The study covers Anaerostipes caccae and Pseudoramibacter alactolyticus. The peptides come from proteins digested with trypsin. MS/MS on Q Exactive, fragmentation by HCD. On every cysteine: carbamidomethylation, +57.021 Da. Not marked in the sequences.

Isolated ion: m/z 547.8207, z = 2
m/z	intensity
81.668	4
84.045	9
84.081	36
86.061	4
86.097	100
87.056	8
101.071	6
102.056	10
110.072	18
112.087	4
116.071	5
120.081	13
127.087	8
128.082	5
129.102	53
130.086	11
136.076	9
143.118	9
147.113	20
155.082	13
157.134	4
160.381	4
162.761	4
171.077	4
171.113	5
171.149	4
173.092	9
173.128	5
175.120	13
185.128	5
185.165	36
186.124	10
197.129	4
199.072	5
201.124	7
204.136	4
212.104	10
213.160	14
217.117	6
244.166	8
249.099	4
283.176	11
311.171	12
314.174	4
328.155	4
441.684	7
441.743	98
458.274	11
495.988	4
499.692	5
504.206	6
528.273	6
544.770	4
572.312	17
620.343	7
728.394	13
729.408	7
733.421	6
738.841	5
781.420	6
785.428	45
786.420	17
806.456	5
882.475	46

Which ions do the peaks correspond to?
- 175.120: y1
- 458.274: y4
- 572.312: y5
- 728.394: y7
- 785.428: y8
- 882.475: y9
- 441.743: y9^2+
- 213.160: b2
- 620.343: b7-NH3
- 185.165: a2
- 127.087: internal PG-CO
- 155.082: internal PG
- 197.129: internal PV
- 212.104: internal PGG
- 311.171: internal PGGV
- 86.097: imm(L/I)
- 87.056: imm(N)
- 112.087: imm(R-NH3)

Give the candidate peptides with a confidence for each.
VLPGGVNSPVR (strong)

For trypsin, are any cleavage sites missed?
No missed cleavages.

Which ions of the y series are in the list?
y1, y4, y5, y7, y8 and y9.

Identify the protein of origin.
Glutamate-1-semialdehyde 2,1-aminomutase (hemL, B0MDD5, Anaerostipes caccae), residues 15 to 25; the same sequence is also encoded elsewhere (other genes: 1).